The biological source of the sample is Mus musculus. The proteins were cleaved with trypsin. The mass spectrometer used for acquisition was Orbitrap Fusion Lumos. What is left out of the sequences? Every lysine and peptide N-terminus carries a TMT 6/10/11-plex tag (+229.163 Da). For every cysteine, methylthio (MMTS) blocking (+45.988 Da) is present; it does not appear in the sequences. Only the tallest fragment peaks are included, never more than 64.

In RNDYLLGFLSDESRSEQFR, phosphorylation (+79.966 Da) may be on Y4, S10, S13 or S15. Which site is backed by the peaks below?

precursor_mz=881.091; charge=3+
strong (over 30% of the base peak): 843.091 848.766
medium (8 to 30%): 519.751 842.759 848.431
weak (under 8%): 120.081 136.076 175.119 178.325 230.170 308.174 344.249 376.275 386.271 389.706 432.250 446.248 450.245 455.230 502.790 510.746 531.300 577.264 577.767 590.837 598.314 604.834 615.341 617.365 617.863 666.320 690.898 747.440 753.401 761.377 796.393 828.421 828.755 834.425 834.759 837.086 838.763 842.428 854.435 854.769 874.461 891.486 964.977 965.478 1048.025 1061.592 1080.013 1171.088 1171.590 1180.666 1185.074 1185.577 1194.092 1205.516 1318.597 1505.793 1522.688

Site assignment: S10 (RNDYLLGFLS[+79.9663]DESRSEQFR). Compatible with y7++ at 455.230, y8++ at 519.751 and y9++ at 577.264: S10. Not compatible: S13. When tested against y7++ at 455.230, y8++ at 519.751 and y5 at 666.320, the placement at S10 holds and the placement at S15 does not. The observation of b5++ at 446.248, b7++ at 531.300 and b7 at 1061.592 is consistent with S10 and inconsistent with Y4.

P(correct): 0.99
Identified fragments:
F immonium: 120.081
Y immonium: 136.076
y1: 175.119
tag ion: 230.170
b3++: 308.174
b1: 386.271
b4++: 389.706
b5++: 446.248
y3: 450.245
y7++: 455.230
b6++: 502.790
y8-H2O++: 510.746
y8++: 519.751
b7++: 531.300
y9++: 577.264
y9++ isotope: 577.767
b3-NH3: 598.314
b8++: 604.834
b3: 615.341
y5: 666.320
b11-H3PO4++: 753.401
b4-NH3: 761.377
parent-H3PO4+++: 848.431
b5-NH3: 874.461
b5: 891.486
y16-H3PO4++: 964.977
y16-H3PO4++ isotope: 965.478
b7: 1061.592
b11-H3PO4: 1505.793